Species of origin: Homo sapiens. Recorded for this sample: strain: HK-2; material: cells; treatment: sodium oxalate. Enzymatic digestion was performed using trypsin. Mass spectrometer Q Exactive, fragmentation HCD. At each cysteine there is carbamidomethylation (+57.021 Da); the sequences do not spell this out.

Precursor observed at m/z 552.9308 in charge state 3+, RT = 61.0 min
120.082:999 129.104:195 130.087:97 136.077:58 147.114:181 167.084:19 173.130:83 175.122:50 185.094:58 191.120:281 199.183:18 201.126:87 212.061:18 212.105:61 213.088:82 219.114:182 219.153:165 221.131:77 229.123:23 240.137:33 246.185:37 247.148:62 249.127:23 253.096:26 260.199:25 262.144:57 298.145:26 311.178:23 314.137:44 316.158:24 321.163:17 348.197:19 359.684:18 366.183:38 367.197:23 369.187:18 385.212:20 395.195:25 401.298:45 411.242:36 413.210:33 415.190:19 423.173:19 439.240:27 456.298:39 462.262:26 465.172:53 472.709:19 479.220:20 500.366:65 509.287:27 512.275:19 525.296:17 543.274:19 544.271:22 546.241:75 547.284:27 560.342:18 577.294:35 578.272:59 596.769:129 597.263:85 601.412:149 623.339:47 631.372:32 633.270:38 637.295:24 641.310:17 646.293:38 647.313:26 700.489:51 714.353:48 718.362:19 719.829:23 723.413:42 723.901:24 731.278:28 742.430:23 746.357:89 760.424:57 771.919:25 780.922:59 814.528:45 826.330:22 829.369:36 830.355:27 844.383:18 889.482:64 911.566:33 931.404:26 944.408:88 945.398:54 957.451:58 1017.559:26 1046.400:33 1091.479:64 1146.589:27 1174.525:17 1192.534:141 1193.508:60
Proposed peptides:
* FAFVTFDDHDTVDK (0.99)
Modifications: none | Error: +14.4 ppm | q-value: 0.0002 | Protein: Heterogeneous nuclear ribonucleoprotein A3 (HNRNPA3, P51991) | Position in protein: 169-182 | Taxon: Homo sapiens
Assignments: 120.082 [F immonium] | 129.104 [y(1)-H2O] | 130.087 [y(1)-NH3] | 147.114 [y(1)] | 173.130 [VT-CO internal] | 191.120 [a(2)] | 201.126 [VT internal] | 219.114 [b(2)] | 219.153 [FV-CO internal] | 221.131 [TF-CO internal] | 247.148 [FV internal] | 249.127 [TF internal] | 253.096 [DH internal] | 262.144 [y(2)] | 348.197 [FVT internal] | 366.183 [b(3)] | 415.190 [y(7)(2+)] | 462.262 [y(4)] | 472.709 [y(8)(2+)] | 546.241 [y(9)(2+)] | 577.294 [y(5)] | 596.769 [y(10)(2+)] | 637.295 [y(11)-H2O(2+)] | 646.293 [y(11)(2+)] | 714.353 [y(6)] | 719.829 [y(12)(2+)] | 746.357 [y(13)-H2O(2+)] | 829.369 [y(7)] | 944.408 [y(8)] | 1091.479 [y(9)] | 1174.525 [y(10)-H2O] | 1192.534 [y(10)]